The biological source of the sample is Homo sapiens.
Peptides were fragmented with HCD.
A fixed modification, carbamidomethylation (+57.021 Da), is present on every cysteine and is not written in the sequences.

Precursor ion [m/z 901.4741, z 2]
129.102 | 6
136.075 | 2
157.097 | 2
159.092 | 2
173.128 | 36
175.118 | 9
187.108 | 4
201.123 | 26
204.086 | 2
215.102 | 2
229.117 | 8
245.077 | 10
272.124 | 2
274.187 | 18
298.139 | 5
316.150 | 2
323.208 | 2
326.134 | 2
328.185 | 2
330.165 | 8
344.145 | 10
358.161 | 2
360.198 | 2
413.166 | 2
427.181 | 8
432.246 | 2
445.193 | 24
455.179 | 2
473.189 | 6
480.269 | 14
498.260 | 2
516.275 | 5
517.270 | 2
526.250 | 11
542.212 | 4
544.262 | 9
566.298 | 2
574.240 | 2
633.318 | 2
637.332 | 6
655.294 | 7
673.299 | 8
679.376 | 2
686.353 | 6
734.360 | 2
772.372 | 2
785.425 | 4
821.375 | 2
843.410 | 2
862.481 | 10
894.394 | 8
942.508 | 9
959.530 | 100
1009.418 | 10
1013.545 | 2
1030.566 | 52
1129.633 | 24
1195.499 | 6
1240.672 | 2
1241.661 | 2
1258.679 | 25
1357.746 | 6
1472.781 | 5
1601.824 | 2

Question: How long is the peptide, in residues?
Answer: Number of residues: 16.

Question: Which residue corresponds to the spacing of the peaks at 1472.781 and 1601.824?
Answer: The difference is 129.043, which corresponds to glutamate (E), residue mass 129.043.

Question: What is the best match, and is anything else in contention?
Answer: SIEDVEVAPPKAYEVR, probability 0.99

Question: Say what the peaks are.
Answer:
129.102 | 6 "n/a"
136.075 | 2 "imm Y"
157.097 | 2 "n/a"
159.092 | 2 "n/a"
173.128 | 36 "a2"
175.118 | 9 "y1"
187.108 | 4 "internal-DV-CO"
201.123 | 26 "b2"
204.086 | 2 "n/a"
215.102 | 2 "internal-DV"
229.117 | 8 "internal-VE"
245.077 | 10 "internal-ED"
272.124 | 2 "n/a"
274.187 | 18 "y2"
298.139 | 5 "n/a"
316.150 | 2 "n/a"
323.208 | 2 "internal-PPK"
326.134 | 2 "internal-EDV-H2O"
328.185 | 2 "internal-VEV"
330.165 | 8 "b3"
344.145 | 10 "internal-EDV"
358.161 | 2 "internal-IED"
360.198 | 2 "n/a"
413.166 | 2 "n/a"
427.181 | 8 "b4-H2O"
432.246 | 2 "n/a"
445.193 | 24 "b4"
455.179 | 2 "n/a"
473.189 | 6 "internal-EDVE"
480.269 | 14 "y8^2"
498.260 | 2 "n/a"
516.275 | 5 "n/a"
517.270 | 2 "n/a"
526.250 | 11 "b5-H2O"
542.212 | 4 "n/a"
544.262 | 9 "b5"
566.298 | 2 "y4"
574.240 | 2 "n/a"
633.318 | 2 "n/a"
637.332 | 6 "y5"
655.294 | 7 "b6-H2O"
673.299 | 8 "b6"
679.376 | 2 "y12^2"
686.353 | 6 "internal-PPKAYE"
734.360 | 2 "n/a"
772.372 | 2 "b7"
785.425 | 4 "n/a"
821.375 | 2 "n/a"
843.410 | 2 "b8"
862.481 | 10 "y7"
894.394 | 8 "n/a"
942.508 | 9 "y8-NH3"
959.530 | 100 "y8"
1009.418 | 10 "n/a"
1013.545 | 2 "y9-NH3"
1030.566 | 52 "y9"
1129.633 | 24 "y10"
1195.499 | 6 "n/a"
1240.672 | 2 "y11-H2O"
1241.661 | 2 "y11-NH3"
1258.679 | 25 "y11"
1357.746 | 6 "y12"
1472.781 | 5 "y13"
1601.824 | 2 "y14"

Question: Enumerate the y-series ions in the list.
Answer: y1, y2, y4, y5, y7, y8, y9, y10, y11, y12, y13 and y14.